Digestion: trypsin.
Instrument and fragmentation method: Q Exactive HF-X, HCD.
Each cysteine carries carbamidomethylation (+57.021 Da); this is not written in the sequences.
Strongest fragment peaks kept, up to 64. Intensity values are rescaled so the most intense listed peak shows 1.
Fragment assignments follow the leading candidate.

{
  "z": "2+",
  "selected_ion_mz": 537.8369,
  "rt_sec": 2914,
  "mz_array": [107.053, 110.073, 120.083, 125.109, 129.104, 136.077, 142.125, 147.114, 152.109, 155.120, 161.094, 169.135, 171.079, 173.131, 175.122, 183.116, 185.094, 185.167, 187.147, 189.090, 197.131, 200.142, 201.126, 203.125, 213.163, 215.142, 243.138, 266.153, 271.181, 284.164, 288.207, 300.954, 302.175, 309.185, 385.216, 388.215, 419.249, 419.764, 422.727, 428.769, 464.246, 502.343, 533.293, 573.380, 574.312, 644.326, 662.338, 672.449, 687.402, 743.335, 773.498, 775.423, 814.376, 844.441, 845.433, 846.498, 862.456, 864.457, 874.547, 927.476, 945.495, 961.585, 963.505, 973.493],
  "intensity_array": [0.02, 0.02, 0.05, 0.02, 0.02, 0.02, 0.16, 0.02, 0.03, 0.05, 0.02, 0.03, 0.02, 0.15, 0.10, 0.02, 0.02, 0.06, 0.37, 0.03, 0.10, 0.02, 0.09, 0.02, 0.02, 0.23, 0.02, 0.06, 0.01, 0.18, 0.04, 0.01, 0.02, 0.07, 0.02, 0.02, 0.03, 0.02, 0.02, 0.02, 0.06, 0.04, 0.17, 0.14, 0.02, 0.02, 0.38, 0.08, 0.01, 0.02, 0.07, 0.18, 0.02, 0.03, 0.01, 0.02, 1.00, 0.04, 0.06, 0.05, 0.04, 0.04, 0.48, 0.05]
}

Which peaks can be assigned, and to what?
175.122 → y1 +R
288.207 → y2 +L
502.343 → y4 +TI
573.380 → y5 +A
672.449 → y6 +V
773.498 → y7 +T
874.547 → y8 +T
961.585 → y9 +S
201.126 → b2 +LS
302.175 → b3 +T
271.181 → y2-NH3
428.769 → y8-H2O++
183.116 → b2-H2O
284.164 → b3-H2O
385.216 → b4-H2O
173.131 → a2

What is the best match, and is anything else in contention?
LSTTVATILR
Confidence: confident
Likely co-fragmented peptide: ITSIENMIR (2+, m/z 538.80): b2 215.142, y3 419.249, y4 533.293, y5 662.338, y6 775.423, y7 862.456, y8 963.505